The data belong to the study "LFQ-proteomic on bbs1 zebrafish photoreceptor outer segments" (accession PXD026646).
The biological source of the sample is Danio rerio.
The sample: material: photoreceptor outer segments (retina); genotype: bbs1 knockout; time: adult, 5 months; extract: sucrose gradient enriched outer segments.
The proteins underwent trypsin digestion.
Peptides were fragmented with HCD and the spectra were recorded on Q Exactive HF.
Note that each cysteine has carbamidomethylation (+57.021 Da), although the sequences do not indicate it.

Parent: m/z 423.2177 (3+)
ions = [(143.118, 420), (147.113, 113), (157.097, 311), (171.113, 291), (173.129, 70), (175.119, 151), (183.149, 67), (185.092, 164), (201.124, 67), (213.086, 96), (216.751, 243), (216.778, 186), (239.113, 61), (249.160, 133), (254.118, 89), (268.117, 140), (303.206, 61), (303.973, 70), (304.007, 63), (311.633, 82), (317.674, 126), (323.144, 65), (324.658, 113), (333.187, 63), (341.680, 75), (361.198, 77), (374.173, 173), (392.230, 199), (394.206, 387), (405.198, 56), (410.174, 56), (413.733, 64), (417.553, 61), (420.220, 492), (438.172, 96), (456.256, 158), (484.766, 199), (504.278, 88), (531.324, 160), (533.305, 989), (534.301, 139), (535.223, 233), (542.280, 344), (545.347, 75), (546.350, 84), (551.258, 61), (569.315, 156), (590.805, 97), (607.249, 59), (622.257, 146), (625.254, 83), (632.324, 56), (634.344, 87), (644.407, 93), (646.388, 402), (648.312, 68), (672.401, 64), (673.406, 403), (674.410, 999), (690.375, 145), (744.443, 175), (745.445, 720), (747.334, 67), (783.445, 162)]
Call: SPDGQHILSSAR
Conf.: almost certain
Molecular formula: C52H86N18O19
Precursor mass error: -0.3 ppm
Matched intensity: 42%
Cleavages seen: 10 of 11
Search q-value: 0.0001
Observed mass: 1266.631 Da
Peak labels:
mz,ion
157.10,a2
175.12,y1
185.09,b2
311.63,b6^2+
323.14,int. GQH
333.19,y3
392.23,y7^2+
394.21,y11^3+
420.22,y4
438.17,int. DGQH
456.26,y8^2+
484.77,y9^2+
533.31,y5
535.22,int. PDGQH
542.28,y10^2+
590.81,y11^2+
622.26,b6
646.39,y6
648.31,int. PDGQHI
783.45,y7